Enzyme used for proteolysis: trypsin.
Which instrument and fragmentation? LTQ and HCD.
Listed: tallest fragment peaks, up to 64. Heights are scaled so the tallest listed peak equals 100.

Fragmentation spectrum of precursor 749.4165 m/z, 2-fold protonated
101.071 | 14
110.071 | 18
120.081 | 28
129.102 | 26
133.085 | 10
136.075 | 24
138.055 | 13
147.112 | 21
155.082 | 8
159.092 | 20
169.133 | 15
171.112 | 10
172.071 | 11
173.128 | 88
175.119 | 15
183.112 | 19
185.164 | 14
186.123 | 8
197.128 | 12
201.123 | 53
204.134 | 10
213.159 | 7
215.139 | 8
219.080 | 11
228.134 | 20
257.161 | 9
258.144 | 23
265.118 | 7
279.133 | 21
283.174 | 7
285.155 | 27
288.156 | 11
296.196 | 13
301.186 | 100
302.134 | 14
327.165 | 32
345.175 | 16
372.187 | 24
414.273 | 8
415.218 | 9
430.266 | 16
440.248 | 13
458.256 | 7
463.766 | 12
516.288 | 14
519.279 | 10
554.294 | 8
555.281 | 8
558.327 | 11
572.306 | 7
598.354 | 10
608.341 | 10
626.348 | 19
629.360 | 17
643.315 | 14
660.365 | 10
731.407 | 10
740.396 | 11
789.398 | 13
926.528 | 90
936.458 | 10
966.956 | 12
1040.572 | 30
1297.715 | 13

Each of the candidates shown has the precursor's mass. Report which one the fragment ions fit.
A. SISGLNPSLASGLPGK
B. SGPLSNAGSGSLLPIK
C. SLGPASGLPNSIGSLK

A, peptide SISGLNPSLASGLPGK. Matched b and y fragment ions: 15 for A, 1 for B and 4 for C.

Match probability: 99%
Fragment assignments:
129.10 y(1)-H2O+
147.11 y(1)+
155.08 internal-PG
171.11 internal-GL
173.13 a(2)+
183.11 b(2)-H2O+
186.12 y(2)-H2O+
201.12 b(2)+
204.13 y(2)+
228.13 internal-LN
258.14 internal-ISG
283.17 y(3)-H2O+
285.16 internal-GLN
288.16 b(3)+
301.19 y(3)+
327.17 b(4)-H2O+
345.18 b(4)+
372.19 internal-SGLN
414.27 y(4)+
430.27 a(5)+
440.25 b(5)-H2O+
458.26 b(5)+
463.77 y(10)++
554.29 b(6)-H2O+
555.28 b(6)-NH3+
558.33 y(6)+
572.31 b(6)+
629.36 y(7)+
926.53 y(10)+
1040.57 y(11)+
1297.72 y(14)+